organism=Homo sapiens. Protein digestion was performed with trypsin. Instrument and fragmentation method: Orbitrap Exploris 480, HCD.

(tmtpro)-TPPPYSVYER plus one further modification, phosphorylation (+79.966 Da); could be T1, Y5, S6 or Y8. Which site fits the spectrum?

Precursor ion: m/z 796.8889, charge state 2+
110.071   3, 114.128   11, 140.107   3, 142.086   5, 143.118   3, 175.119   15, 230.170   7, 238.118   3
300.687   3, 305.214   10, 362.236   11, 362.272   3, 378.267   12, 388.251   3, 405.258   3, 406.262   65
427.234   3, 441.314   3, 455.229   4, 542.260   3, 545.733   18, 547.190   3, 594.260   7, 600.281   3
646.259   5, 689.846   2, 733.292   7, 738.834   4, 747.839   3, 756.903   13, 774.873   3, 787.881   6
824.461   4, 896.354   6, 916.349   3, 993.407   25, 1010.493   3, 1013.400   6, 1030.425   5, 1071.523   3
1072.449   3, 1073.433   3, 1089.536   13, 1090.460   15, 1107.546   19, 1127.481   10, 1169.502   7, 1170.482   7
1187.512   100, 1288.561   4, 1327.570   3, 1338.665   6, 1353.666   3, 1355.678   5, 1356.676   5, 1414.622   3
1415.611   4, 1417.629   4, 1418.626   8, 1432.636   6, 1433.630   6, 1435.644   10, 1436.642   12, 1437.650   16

The peptide is (tmtpro)-TPPPYSVY(ph)ER; the site is Y8. Ion evidence (y3 at 547.190 and y4 at 646.259) fits Y8, not S6. It is Y8, and not Y5, that fits y3 at 547.190, y4 at 646.259 and y5 at 733.292. Supporting ion data: b1 at 406.262, y7 at 993.407 and y9 at 1187.512. Fit: Y8, not T1.

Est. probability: 99%
Ions assigned: 175.119 [y1], 305.214 [cleaved tag], 378.267 [a1], 406.262 [b1], 455.229 [internal-PPPY], 542.260 [internal-PPPYS], 545.733 [y8²⁺], 547.190 [y3], 594.260 [y9²⁺], 646.259 [y4], 733.292 [y5], 787.881 [precursor-H2O²⁺], 896.354 [y6], 993.407 [y7], 1072.449 [y8-H2O], 1073.433 [y8-NH3], 1090.460 [y8], 1169.502 [y9-H2O], 1170.482 [y9-NH3], 1187.512 [y9]